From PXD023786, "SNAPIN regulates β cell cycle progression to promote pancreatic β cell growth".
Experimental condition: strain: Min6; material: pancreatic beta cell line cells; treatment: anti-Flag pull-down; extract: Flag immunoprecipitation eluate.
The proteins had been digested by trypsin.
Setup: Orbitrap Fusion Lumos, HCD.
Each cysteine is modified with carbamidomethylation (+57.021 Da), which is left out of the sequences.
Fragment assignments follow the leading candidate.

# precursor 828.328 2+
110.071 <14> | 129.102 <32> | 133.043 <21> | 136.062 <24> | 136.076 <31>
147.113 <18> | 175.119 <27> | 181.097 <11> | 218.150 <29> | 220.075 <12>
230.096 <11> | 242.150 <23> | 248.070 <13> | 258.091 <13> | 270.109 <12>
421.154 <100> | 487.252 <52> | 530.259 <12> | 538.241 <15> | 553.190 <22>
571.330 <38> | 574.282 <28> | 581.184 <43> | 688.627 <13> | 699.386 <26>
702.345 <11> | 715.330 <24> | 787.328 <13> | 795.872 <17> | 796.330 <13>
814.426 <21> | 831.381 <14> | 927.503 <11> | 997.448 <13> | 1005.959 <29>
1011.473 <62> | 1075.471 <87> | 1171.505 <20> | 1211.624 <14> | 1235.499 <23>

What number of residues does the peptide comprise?
A total of 14 residues.

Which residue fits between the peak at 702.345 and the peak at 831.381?
Taking the difference yields 129.036, in agreement with glutamate (E), residue mass 129.043.

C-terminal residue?
Lysine (K)

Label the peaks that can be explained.
129.102 -> y1-H2O | 133.043 -> a1 | 136.076 -> imm. Y | 147.113 -> y1 | 218.150 -> y2 | 230.096 -> a2 | 258.091 -> b2 | 270.109 -> int PGD | 421.154 -> b3 | 487.252 -> y5 | 538.241 -> y10²⁺ | 553.190 -> a4 | 574.282 -> y6 | 581.184 -> b4 | 702.345 -> y7 | 796.330 -> p-CH4SO²⁺ | 831.381 -> y8 | 1011.473 -> y10-CH4SO | 1075.471 -> y10 | 1171.505 -> y11-CH4SO | 1235.499 -> y11

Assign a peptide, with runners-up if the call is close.
CPYCPM(ox)EQSPGDAK (99%)